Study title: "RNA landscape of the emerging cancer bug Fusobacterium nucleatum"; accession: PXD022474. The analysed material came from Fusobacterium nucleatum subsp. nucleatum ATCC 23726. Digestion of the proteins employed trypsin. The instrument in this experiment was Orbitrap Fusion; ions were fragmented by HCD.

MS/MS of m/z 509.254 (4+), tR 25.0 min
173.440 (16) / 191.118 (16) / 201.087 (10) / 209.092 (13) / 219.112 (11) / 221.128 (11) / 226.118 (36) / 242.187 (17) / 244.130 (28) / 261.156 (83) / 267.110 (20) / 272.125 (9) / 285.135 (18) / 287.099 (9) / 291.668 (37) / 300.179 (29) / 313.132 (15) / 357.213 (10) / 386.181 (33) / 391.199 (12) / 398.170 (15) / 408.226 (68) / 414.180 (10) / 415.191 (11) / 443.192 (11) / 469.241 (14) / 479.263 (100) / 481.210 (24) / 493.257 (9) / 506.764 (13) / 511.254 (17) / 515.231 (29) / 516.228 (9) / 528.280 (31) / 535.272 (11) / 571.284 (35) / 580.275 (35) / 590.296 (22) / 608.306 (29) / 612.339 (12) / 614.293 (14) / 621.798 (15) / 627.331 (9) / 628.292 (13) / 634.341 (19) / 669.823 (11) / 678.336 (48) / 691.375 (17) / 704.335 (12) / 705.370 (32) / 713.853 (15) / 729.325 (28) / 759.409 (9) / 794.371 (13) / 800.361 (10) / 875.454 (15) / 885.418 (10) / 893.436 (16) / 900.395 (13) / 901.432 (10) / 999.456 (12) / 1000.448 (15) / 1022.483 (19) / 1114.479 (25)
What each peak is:
191.118,internal-AF-CO
201.087,internal-AE
219.112,internal-AF
242.187,b2
244.130,y2-NH3
261.156,y2
267.110,internal-HE
272.125,internal-AEA
285.135,internal-FH
287.099,internal-DNG
357.213,b3
386.181,internal-TFH
391.199,y3-NH3
408.226,y3
414.180,internal-FHE
479.263,y4
506.764,b9++
511.254,b5-NH3
528.280,b5
571.284,b10++
580.275,y10++
590.296,y5-H2O
608.306,y5
669.823,b12-NH3++
678.336,b12++
704.335,y12++
713.853,b13++
794.371,y7
893.436,y8
1022.483,y9
Match: LKDNGVTFHEVDAEAFNK, 0.99
PTMs: none
Chemical formula: C90H136N24O30
Theoretical neutral mass: 2032.9854 Da
Intensity explained: 58%
Bond coverage: 13 of 17
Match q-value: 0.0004
Measured neutral mass: 2032.987 Da
Residues whose order the peaks leave open: L1-K2, N4-G5, T7-F8, N17-K18